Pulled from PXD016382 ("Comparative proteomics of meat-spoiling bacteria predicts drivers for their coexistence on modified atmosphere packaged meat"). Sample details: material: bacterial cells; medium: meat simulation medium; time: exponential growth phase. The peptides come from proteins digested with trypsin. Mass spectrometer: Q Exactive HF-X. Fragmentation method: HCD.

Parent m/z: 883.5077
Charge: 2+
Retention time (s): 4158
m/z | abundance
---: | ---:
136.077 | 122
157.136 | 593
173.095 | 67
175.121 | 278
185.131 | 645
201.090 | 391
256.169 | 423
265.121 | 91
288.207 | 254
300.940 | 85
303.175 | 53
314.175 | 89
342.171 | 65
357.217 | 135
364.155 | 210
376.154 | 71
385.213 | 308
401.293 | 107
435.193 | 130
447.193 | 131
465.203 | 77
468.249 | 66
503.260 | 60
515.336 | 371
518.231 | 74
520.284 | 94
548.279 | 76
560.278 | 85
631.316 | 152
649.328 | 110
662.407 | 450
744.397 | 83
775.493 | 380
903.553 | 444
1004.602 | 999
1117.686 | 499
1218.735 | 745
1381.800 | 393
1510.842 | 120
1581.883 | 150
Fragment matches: 175.121 = y1 +R, 288.207 = y2 +L, 401.293 = y3 +I, 515.336 = y4 +N, 662.407 = y5 +F, 775.493 = y6 +L, 903.553 = y7 +Q, 1004.602 = y8 +T, 1117.686 = y9 +L, 1218.735 = y10 +T, 1381.800 = y11 +Y, 1510.842 = y12 +E, 1581.883 = y13 +A, 185.131 = b2 +AI, 256.169 = b3 +A, 385.213 = b4 +E, 548.279 = b5 +Y, 649.328 = b6 +T, 631.316 = b6-H2O, 744.397 = b7-H2O, 157.136 = a2, 357.217 = a4, 520.284 = a5, 173.095 = int AE-CO, 201.090 = int AE, 265.121 = int YT, 314.175 = int IAE, 364.155 = int AEY, 465.203 = int AEYT, 136.077 = Y immonium
Potential peptides:
1. AIAEYTLTQLFNILR (99%)
Calculated mass: 1764.9774 Da | Matched intensity: 92% | Bonds covered: 13 of 14 | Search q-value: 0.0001 | Observed mass: 1765.001 Da